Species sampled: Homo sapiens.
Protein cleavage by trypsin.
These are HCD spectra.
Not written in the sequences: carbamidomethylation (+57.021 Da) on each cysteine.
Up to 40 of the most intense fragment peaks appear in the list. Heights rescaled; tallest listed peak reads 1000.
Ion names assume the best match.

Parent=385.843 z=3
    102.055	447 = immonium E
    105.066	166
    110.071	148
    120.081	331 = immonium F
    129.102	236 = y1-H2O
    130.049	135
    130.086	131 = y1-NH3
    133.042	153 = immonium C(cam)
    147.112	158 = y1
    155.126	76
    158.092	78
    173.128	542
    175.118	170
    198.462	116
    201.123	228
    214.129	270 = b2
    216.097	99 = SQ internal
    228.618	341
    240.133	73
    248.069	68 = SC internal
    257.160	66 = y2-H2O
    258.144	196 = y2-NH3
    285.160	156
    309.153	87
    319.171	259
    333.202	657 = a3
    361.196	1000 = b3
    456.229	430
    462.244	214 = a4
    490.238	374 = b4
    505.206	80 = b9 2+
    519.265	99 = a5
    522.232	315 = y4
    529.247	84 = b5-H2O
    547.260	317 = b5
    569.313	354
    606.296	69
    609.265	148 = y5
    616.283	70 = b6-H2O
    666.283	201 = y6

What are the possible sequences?
1. RGFEGSCSQK (confidence 99%)

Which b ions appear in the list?
b2, b3, b4, b5 and b9.